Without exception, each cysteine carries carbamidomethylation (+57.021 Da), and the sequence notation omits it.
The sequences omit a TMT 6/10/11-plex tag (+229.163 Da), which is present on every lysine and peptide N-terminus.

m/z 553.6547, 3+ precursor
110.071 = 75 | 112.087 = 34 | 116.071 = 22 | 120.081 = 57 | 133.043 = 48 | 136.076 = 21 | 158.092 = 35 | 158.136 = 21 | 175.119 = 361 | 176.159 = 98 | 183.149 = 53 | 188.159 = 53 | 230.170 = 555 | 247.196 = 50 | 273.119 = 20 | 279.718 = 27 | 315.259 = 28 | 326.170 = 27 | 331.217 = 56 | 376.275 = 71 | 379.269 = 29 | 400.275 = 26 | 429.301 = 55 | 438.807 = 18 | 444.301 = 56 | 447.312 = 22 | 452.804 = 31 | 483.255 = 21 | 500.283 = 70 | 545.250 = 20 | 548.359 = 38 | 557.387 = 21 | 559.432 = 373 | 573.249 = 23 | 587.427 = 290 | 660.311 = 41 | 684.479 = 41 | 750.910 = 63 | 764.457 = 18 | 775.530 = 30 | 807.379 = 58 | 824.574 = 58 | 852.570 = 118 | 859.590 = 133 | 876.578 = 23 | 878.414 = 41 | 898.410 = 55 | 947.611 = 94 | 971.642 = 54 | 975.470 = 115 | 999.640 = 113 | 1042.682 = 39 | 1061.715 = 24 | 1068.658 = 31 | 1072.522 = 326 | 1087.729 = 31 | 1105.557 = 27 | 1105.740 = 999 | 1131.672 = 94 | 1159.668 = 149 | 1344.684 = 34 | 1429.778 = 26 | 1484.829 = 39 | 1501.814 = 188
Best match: KPPAFCPIDR
Assignment confidence: 99%
Other contenders: none close
Modified residues: only the fixed ones
Theoretical neutral mass: 1657.9380 Da
Precursor error: +2.6 ppm
Backbone bonds with an ion: 7 of 9
Species: Nematostella vectensis
Peak assignments: 230.170: tag ion | 559.432: a1 | 175.119: y1 | 1072.522: y9 | 587.427: b1 | 1159.668: b6 | 852.570: b4 | 975.470: y8 | 999.640: b5 | 1131.672: a6 | 500.283: y4 | 824.574: a4 | 807.379: y6 | 120.081: imm. F | 971.642: a5 | 133.043: imm. C(cam) | 660.311: y5 | 878.414: y7 | 684.479: b2 | 1484.829: b9 | 158.092: y1-17 | 112.087: imm. R-17 | 326.170: internal PID | 573.249: internal PPAFC | 483.255: y4-17 | 273.119: y2-17

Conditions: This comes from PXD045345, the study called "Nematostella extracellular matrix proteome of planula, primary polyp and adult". Source species: Nematostella vectensis. Experimental condition: material: decellularized mesoglea (extracellular matrix). Proteins were proteolysed with trypsin. Source instrument: Q Exactive.